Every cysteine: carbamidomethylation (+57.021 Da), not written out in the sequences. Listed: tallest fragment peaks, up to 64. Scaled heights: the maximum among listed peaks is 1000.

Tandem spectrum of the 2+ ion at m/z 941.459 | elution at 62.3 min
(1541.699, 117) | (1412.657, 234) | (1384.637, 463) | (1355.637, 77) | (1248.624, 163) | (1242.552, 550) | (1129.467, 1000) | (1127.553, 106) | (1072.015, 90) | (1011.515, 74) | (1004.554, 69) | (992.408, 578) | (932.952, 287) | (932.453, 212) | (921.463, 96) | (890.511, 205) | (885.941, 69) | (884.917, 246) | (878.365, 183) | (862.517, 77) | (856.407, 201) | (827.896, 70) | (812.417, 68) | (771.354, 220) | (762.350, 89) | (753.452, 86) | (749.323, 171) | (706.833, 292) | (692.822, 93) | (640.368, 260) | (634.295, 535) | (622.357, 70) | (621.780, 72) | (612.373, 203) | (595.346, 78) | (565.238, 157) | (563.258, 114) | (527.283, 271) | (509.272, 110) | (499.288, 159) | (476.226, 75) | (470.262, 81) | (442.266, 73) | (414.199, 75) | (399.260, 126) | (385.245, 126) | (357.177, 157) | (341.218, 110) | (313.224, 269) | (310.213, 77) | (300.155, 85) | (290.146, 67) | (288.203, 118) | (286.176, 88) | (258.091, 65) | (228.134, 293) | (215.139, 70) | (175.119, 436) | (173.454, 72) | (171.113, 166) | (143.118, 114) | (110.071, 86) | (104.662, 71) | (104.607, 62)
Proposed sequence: IGGIEGLLHNEDASWDR
P(correct): 0.99
Elemental formula: C81H124N24O28
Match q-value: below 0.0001
Measured neutral mass: 1880.903 Da
Marked peaks:
110.071: imm(H)
143.118: a(2)
171.113: b(2)
175.119: y(1)
228.134: b(3)
290.146: y(2)
300.155: int(GIE)
313.224: a(4)
341.218: b(4)
357.177: int(GGIE)
442.266: a(5)
470.262: b(5)
476.226: y(3)
499.288: a(6)
509.272: b(6)-H2O
527.283: b(6)
563.258: y(4)
565.238: y(9)(2+)
612.373: a(7)
621.780: y(10)(2+)
622.357: b(7)-H2O
634.295: y(5)
640.368: b(7)
706.833: y(12)(2+)
749.323: y(6)
753.452: b(8)
762.350: y(13)-H2O(2+)
771.354: y(13)(2+)
827.896: y(14)(2+)
856.407: y(15)(2+)
862.517: a(9)
878.365: y(7)
884.917: y(16)(2+)
890.511: b(9)
932.453: p-H2O(2+)
932.952: p-NH3(2+)
992.408: y(8)
1004.554: b(10)
1129.467: y(9)
1242.552: y(10)
1248.624: b(12)
1355.637: y(11)
1412.657: y(12)
1541.699: y(13)

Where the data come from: Species in the dataset: Sulfurospirillum multivorans and Sulfurospirillum cavolei NBRC 109482. Sample details: material: cells; extract: crude extract, short SDS gel cleanup. The digest was prepared with trypsin. Acquisition: HCD on Orbitrap Fusion.